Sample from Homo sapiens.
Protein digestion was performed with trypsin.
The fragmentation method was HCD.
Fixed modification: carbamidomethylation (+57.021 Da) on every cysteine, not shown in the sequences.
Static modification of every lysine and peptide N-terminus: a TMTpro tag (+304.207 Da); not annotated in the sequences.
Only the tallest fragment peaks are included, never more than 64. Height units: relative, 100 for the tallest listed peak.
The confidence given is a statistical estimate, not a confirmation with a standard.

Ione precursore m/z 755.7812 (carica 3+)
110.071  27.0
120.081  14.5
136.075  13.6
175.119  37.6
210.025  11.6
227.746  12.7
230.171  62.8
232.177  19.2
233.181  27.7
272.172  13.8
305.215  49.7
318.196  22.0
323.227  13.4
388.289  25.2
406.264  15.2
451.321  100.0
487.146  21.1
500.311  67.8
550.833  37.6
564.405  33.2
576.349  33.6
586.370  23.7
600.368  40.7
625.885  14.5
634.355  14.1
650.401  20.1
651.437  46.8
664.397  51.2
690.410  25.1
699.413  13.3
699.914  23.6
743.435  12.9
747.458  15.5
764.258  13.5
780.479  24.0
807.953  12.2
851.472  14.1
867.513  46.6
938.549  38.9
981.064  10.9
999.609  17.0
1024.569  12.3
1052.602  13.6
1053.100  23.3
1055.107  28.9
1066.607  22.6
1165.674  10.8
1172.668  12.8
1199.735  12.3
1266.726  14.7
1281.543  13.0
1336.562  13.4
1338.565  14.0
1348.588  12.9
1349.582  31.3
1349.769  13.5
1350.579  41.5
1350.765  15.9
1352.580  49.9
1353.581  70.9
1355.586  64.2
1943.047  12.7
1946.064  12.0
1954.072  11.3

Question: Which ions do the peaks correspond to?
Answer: 451.32 y1 +K, 564.41 y2 +L, 651.44 y3 +S, 780.48 y4 +E, 867.51 y5 +S, 938.55 y6 +A, 1066.61 y7 +Q, 1165.67 y8 +V, 1266.73 y9 +T, 999.61 b3 +KFD, 500.31 b3^2, 550.83 b4^2 +T, 1199.74 b5 +V, 600.37 b5^2, 664.40 b6^2 +Q, 699.91 b7^2 +A, 743.44 b8^2 +S, 807.95 b9^2 +E, 851.47 b10^2 +S, 120.08 imm(F), 305.22 intact tag

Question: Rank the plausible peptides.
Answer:
1) KFDTVQASESLK - 99%

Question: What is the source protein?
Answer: tRNA (carboxymethyluridine(34)-5-O)-methyltransferase ALKBH8 (ALKBH8, Q96BT7), residues 298 to 309.